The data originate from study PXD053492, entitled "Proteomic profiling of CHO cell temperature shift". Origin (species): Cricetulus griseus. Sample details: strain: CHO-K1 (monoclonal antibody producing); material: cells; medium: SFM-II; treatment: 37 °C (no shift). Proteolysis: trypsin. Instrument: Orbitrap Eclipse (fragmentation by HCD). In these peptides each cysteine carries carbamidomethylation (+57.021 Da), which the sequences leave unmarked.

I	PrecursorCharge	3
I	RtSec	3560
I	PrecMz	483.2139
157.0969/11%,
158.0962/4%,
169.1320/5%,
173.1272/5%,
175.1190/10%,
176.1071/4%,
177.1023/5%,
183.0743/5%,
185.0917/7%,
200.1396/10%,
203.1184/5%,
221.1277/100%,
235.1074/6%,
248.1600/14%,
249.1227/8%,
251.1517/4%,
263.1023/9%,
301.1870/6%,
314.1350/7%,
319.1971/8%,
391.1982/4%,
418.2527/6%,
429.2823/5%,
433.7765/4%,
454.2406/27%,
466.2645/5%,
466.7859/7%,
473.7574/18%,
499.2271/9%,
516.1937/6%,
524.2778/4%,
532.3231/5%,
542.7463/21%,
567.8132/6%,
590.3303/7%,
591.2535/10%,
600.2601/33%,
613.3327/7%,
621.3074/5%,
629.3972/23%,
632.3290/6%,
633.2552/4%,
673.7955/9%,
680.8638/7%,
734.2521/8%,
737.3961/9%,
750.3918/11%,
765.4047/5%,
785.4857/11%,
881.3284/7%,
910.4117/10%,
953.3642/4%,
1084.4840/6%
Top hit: TFDSSCHFFATK
How sure: 99%
Precursor mass error: -2.7 ppm
Bonds covered: 9 of 11
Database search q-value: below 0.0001
Observed mass: 1446.620 Da
Order not fixed by the main ion series: S5-C6, T11-K12
Peaks accounted for: 248.16 y2+ | 319.20 y3+ | 466.26 y4+ | 613.33 y5+ | 750.39 y6+ | 499.23 y8++ | 1084.48 y9+ | 542.75 y9++ | 600.26 y10++ | 673.80 y11++ | 249.12 b2+ | 301.19 y3-H2O+ | 591.25 y10-H2O++ | 221.13 a2+ | 235.11 int(FD-CO) | 263.10 int(FD)